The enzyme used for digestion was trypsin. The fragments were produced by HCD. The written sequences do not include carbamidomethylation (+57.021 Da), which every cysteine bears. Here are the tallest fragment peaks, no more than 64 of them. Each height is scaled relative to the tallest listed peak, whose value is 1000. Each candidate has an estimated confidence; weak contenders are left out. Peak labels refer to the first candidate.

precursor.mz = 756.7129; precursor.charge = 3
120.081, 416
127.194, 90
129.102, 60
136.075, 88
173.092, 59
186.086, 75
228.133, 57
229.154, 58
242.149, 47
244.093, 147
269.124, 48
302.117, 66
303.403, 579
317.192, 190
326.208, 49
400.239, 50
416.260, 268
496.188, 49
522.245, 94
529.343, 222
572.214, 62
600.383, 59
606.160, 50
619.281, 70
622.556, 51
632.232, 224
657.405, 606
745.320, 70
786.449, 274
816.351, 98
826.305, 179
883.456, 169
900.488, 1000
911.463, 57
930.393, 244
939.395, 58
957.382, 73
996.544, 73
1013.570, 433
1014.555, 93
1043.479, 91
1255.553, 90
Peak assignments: 186.086: internal AN; 228.133: internal NL; 242.149: internal GAI; 244.093: internal NE; 302.117: internal PGM(+15.99); 317.192: y3; 416.260: y4; 496.188: b5-H2O; 529.343: y5; 600.383: y6; 657.405: y7; 786.449: y8; 826.305: b9-H2O; 883.456: y9-NH3; 900.488: y9; 939.395: b10-H2O; 957.382: b10; 996.544: y10-NH3; 1013.570: y10; 1255.553: b13
Putative IDs:
1. (-17.03)-QTPGM(+15.99)SGADLANLLNEGAIVAAR (prob. 0.90)
Modifications: cyclisation to pyroglutamate on the N-terminus and oxidation on M5; Formula: C95H158N28O34S; Calculated monoisotopic mass: 2267.1216 Da; Mass error: -2.1 ppm; Intensity explained: 60%